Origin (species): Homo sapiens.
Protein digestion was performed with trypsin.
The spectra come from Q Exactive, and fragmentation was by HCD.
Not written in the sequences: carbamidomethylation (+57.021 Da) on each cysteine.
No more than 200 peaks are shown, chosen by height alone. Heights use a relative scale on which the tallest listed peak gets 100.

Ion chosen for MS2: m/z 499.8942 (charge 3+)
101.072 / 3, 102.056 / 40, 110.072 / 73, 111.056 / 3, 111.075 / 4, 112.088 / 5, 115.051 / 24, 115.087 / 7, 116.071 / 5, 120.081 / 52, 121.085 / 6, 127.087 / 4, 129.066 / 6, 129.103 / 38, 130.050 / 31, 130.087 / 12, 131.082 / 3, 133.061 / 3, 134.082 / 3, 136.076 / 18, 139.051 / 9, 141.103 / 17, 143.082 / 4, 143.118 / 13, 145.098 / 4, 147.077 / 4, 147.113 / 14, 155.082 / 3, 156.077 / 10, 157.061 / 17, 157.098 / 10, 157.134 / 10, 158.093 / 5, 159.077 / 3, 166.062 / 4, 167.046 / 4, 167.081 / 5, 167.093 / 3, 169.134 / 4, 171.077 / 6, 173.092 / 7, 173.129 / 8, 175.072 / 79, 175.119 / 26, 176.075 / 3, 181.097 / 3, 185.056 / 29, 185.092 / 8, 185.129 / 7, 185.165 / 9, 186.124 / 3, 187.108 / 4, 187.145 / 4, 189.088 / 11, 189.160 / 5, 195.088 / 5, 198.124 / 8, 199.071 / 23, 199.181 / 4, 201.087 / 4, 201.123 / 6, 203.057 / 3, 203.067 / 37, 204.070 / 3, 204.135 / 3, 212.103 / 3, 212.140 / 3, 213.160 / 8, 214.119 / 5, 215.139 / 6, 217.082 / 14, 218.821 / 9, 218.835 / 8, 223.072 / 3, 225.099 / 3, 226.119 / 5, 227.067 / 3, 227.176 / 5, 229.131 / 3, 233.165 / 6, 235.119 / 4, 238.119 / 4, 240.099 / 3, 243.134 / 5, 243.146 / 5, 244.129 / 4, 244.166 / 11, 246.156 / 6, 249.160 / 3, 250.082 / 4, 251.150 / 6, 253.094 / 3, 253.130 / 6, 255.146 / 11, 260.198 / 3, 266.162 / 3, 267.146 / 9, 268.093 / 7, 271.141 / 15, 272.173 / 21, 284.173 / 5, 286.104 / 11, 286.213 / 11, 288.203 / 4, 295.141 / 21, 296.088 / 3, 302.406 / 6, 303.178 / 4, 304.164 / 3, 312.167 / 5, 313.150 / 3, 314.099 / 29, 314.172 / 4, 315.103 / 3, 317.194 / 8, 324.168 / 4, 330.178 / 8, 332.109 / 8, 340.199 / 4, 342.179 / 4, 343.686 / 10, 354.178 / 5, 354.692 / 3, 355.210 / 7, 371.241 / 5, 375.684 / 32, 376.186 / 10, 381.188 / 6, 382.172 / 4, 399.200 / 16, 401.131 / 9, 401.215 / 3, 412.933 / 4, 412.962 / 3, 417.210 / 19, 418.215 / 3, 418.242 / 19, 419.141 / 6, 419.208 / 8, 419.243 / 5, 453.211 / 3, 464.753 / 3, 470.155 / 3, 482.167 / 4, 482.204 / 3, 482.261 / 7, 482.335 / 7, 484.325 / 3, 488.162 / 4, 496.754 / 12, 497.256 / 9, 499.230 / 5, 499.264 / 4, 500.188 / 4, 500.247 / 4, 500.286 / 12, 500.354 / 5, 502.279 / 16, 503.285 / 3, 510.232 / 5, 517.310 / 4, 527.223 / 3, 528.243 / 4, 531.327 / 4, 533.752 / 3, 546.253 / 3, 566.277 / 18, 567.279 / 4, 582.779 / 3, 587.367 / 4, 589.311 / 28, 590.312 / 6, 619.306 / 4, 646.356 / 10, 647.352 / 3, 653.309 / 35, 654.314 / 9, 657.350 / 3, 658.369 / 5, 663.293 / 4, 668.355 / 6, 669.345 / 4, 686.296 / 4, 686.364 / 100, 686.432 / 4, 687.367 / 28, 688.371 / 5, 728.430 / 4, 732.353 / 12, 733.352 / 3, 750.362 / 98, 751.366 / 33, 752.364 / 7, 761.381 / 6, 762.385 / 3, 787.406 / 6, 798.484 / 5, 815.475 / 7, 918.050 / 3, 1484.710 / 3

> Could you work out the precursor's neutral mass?
Computed: 1496.661 Da. Method: (m/z − 1.00728) × 3.

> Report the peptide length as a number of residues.
Number of residues: 12.

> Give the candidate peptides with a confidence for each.
  DSESSK(gg)PSFM(ox)PR (0.99)

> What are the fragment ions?
imm E = 102.056, imm R-NH3 = 112.088, imm F = 120.081, imm F 13C = 121.085, y1-NH3 = 158.093, a2 = 175.072, y1 = 175.119, a2 13C = 176.075, b2-H2O = 185.056, b2 = 203.067, b2 13C = 204.070, y2-NH3 = 255.146, y2 = 272.173, b3-H2O = 314.099, b3-H2O 13C = 315.103, b3 = 332.109, y6-CH4SO^2 = 343.686, y3-CH4SO = 355.210, y6^2 = 375.684, y6^2 13C = 376.186, int SSK(gg)-H2O = 399.200, b4-H2O = 401.131, int SSK(gg) = 417.210, int SSK(gg) 13C = 418.215, b4 = 419.141, y3 = 419.208, y7-CH4SO^2 = 464.753, b5-H2O = 488.162, y7^2 = 496.754, y7^2 13C = 497.256, y4-CH4SO = 502.279, y4-CH4SO 13C = 503.285, int ESSK(gg) = 546.253, y4 = 566.277, y4 13C = 567.279, y5-CH4SO = 589.311, y5-CH4SO 13C = 590.312, y5 = 653.309, y5 13C = 654.314, y6-CH4SO = 686.364, y6-CH4SO 13C = 687.367, y6-CH4SO 13C2 = 688.371, y6-H2O = 732.353, y6-H2O 13C = 733.352, y6 = 750.362, y6 13C = 751.366, y6 13C2 = 752.364

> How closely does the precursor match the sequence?
The deviation from the calculated m/z of 499.8928 is +2.8 ppm.

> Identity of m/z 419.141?
The peak at m/z 419.141 is b4: the first 4 residues (DSES), charge 1+.

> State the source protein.
E3 ubiquitin-protein ligase HECTD3 (HECTD3, Q5T447), residues 462 to 473.